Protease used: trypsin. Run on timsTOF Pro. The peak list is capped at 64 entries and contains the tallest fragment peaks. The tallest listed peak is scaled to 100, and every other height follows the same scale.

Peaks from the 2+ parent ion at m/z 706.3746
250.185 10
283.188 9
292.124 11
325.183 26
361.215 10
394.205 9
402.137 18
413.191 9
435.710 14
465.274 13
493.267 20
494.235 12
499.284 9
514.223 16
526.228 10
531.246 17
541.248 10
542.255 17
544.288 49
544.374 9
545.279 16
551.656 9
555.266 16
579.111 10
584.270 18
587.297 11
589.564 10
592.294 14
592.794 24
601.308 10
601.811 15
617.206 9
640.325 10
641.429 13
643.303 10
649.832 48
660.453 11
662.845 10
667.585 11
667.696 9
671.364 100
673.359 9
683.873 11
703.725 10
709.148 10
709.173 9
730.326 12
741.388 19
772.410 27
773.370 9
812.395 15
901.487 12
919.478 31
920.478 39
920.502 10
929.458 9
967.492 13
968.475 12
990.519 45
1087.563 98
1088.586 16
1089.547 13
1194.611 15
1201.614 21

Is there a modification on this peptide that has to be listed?
The answer is no.

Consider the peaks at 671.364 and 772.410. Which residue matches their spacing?
Difference 101.046, in line with threonine (T) (residue mass 101.048).

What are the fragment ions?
[(671.364, "y6"), (772.410, "y7 +T"), (919.478, "y8 +F"), (990.519, "y9 +A"), (1087.563, "y10 +P"), (544.288, "y10(2+)"), (1201.614, "y11 +N"), (601.308, "y11(2+)"), (649.832, "y12(2+) +P"), (325.183, "b3 +LPN"), (493.267, "b5 +PA"), (741.388, "b7 +FT"), (967.492, "b9 +PE"), (1194.611, "b11 +IN"), (592.294, "y11-H2O(2+)"), (592.794, "y11-NH3(2+)"), (465.274, "a5"), (643.303, "int(PAFTPE)")]

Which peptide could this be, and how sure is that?
LPNPAFTPEINAK
ID confidence: secure

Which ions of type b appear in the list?
b3, b5, b7, b9 and b11.

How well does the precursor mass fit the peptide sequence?
Taking 706.3826 as the calculated m/z, the error equals -11.4 ppm.

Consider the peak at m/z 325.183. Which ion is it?
The identity of the m/z 325.183 peak is b3: the first 3 residues (LPN), charge 1+.

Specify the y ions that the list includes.
y6, y7, y8, y9, y10, y11 and y12.